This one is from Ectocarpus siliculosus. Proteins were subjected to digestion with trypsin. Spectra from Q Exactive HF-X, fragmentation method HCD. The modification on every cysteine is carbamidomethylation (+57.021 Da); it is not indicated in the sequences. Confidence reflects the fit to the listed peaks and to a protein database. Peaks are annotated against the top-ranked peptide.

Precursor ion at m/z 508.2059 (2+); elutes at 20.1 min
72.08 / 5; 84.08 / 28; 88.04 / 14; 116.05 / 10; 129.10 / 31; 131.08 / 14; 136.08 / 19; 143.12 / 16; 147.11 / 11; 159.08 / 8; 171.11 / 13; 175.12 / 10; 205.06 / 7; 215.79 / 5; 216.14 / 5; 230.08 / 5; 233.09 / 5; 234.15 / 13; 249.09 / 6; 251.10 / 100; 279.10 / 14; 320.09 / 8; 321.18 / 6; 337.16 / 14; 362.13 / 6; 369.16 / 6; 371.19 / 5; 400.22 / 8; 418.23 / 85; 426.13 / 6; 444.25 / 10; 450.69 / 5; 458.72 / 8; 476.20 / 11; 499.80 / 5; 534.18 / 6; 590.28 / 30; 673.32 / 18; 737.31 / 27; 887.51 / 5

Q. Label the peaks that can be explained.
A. 147.11 y1 +K | 234.15 y2 +S | 321.18 y3 +S | 418.23 y4 +P | 590.28 y6 +GD | 737.31 y7 +M(ox) | 369.16 y7²⁺ | 450.69 y8²⁺ +Y | 279.10 b2 +DY | 426.13 b3 +M(ox) | 129.10 y1-H2O | 216.14 y2-H2O | 400.22 y4-H2O | 673.32 y7-CH4SO | 337.16 y7-CH4SO²⁺ | 362.13 b3-CH4SO | 534.18 b5-CH4SO | 88.04 a1 | 251.10 a2 | 476.20 p-CH4SO²⁺ | 205.06 internal-M(ox)G | 320.09 internal-M(ox)GD | 84.08 K-NH3 immonium | 136.08 Y immonium

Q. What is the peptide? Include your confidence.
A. DYM(ox)GDPSSK (99%)

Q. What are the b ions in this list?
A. b2 and b3.